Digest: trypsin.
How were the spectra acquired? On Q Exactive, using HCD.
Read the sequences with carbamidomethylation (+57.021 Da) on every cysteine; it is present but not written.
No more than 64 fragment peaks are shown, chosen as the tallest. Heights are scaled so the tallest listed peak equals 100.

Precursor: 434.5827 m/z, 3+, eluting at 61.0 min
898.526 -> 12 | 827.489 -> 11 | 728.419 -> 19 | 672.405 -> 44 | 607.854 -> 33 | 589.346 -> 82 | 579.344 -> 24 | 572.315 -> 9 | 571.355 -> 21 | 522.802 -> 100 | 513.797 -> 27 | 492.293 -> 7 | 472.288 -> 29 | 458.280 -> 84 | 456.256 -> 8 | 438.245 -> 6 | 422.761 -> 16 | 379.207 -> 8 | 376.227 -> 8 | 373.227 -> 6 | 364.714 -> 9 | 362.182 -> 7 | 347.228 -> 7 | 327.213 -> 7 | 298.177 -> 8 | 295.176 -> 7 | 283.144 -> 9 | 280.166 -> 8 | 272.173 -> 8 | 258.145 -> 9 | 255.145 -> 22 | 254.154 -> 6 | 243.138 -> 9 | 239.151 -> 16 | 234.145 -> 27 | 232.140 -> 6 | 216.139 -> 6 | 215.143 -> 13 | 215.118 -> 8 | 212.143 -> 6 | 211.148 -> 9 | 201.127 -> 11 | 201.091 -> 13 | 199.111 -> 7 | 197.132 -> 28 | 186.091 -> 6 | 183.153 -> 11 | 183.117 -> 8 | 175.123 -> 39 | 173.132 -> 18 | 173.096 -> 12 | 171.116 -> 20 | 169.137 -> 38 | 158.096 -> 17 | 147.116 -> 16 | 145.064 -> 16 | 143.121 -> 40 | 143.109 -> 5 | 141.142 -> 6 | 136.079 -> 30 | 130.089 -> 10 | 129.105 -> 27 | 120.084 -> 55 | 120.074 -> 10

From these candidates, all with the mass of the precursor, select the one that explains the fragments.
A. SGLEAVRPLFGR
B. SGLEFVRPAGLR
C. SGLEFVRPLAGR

A = SGLEAVRPLFGR.

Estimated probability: 0.99
Fragment annotation: 232.140: y2+, 379.207: y3+, 492.293: y4+, 589.346: y5+, 295.176: y5++, 373.227: y6++, 422.761: y7++, 458.280: y8++, 522.802: y9++, 579.344: y10++, 607.854: y11++, 258.145: b3+, 362.182: y3-NH3+, 572.315: y5-NH3+, 728.419: y6-NH3+, 364.714: y6-NH3++, 827.489: y7-NH3+, 898.526: y8-NH3+, 513.797: y9-H2O++, 327.213: AVR internal, 456.256: EAVR internal